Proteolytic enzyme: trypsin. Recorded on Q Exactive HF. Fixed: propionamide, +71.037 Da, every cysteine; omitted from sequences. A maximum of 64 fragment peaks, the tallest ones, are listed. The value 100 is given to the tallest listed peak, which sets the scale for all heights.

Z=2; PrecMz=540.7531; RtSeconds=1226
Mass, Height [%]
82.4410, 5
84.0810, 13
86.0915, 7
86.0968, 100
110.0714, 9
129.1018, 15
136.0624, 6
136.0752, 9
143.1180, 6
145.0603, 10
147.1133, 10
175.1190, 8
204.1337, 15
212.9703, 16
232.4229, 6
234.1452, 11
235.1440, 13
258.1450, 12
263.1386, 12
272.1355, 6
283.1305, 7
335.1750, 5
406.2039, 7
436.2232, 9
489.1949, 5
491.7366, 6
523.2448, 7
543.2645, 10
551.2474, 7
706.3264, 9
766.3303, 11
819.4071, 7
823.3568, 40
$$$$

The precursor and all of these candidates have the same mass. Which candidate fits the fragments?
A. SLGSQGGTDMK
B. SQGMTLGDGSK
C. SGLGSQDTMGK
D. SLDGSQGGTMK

Answer: C
Series b and y, matched ions: 4 for A, 2 for B, 9 for C and 2 for D.

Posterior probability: 0.99
Assigned peaks: 84.0810 = imm. K-NH3, 86.0968 = imm. L/I, 129.1018 = y1-H2O, 145.0603 = b2, 147.1133 = y1, 204.1337 = y2, 258.1450 = b3, 335.1750 = y3, 436.2232 = y4, 551.2474 = y5, 766.3303 = y7, 823.3568 = y8